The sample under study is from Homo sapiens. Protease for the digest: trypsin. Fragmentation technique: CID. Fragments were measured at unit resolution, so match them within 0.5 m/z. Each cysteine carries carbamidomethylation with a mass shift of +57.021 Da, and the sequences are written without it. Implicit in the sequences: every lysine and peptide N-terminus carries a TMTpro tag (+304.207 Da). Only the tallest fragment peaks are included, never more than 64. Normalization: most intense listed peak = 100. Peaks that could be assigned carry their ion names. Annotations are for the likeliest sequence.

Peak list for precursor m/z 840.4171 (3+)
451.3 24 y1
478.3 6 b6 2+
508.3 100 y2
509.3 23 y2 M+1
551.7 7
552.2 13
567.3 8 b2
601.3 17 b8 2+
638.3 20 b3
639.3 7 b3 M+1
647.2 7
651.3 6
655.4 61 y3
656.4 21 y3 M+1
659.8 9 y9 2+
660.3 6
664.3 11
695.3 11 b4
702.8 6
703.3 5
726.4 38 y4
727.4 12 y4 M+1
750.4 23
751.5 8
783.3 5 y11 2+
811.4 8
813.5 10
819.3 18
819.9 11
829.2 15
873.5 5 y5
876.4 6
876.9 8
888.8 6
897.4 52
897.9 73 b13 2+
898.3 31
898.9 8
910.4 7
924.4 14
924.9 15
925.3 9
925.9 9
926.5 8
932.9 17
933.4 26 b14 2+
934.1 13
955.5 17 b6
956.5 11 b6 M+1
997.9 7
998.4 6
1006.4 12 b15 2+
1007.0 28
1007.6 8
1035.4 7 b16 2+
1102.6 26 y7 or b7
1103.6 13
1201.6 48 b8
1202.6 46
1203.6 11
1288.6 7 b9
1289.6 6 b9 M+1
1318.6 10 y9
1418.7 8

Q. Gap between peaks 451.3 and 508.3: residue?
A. The residue matching the gap of 57.0 is glycine (G), residue mass 57.0.

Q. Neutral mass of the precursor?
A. (m/z − 1.00728) × 3 = 2518.229 Da.

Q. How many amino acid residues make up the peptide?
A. 17 residues long.

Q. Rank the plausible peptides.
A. DFAGPYFVSEDNM[Oxidation]AFGK, probability 99%

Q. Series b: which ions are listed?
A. b2, b3, b4, b6, b8, b9, b13, b14, b15 and b16.

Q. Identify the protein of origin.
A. Transmembrane protein 222 (TMEM222, Q9H0R3), residues 85 to 101.

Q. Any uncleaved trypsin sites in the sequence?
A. No missed sites.